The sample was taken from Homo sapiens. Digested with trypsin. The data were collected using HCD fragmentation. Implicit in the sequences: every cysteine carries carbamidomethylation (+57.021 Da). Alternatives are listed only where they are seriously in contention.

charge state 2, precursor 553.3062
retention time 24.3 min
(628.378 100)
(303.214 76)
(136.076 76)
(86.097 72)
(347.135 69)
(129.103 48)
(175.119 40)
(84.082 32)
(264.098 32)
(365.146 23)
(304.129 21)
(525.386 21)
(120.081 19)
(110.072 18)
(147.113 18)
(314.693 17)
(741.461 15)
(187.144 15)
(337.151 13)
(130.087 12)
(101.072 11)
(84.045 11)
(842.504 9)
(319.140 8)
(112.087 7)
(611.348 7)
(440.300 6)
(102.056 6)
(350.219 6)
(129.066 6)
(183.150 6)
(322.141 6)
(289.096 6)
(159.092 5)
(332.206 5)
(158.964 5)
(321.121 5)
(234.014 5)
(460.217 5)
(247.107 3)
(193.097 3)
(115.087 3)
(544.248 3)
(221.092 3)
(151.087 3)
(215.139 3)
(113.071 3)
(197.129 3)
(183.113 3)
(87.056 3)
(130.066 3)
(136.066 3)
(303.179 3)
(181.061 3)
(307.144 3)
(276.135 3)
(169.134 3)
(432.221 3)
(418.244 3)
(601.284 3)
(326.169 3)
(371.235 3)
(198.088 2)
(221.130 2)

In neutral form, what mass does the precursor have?
Neutral mass: 1104.598 Da; formula: (m/z − 1.00728) × 2.

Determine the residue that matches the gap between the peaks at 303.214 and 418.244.
Gap of 115.030 observed, consistent with residue mass 115.027 for aspartate (D).

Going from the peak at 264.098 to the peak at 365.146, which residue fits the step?
The gap comes to 101.048. The residue that fits is threonine (T), residue mass 101.048.

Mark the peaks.
  175.119 y1
  303.214 y2
  418.244 y3
  628.378 y5
  314.693 y5 2+
  741.461 y6
  371.235 y6 2+
  842.504 y7
  264.098 b2
  365.146 b3
  611.348 y5-NH3
  347.135 b3-H2O
  460.217 b4-H2O
  337.151 a3
  187.144 internal TI-CO
  197.129 internal TI-H2O
  215.139 internal TI
  326.169 internal PLD
  84.082 immonium K-NH3
  86.097 immonium L/I
  112.087 immonium R-NH3
  136.076 immonium Y

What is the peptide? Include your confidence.
1. [+43.0058]-GYTIPLDKR, 0.98

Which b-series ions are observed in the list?
b2 and b3.

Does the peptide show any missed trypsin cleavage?
1 altogether: after K8.